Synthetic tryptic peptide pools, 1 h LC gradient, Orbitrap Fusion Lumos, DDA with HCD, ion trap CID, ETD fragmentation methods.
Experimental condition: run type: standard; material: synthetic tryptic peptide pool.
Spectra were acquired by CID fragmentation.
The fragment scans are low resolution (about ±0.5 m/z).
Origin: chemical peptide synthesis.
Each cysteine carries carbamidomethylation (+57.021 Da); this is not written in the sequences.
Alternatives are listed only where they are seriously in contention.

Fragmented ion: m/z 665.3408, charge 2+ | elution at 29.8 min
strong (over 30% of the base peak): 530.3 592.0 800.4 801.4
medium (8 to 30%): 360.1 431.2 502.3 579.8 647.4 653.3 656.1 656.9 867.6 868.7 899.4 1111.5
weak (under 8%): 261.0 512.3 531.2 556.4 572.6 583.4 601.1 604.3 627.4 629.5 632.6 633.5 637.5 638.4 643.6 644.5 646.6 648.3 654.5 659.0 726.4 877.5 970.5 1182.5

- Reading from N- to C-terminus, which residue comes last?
  Glutamate (E)

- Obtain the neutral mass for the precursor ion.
  With 1.00728 as the proton mass, (m/z − 1.00728) × 2 = 1328.667 Da.

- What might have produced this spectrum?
  MEVAVPVKQEAE (prob. 99%)

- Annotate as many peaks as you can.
  b2 (261.0); b3 (360.1); b4 (431.2); a5 (502.3); b5-H2O (512.3); b5 (530.3); b5 iso1 (531.2); b11 2+ (592.0); y5 (604.3); b6 (627.4); precursor-H2O 2+ (656.1); b7 (726.4); y7 (800.4); y7 iso1 (801.4); y8 (899.4); y9 (970.5); b10 (1111.5); b11 (1182.5)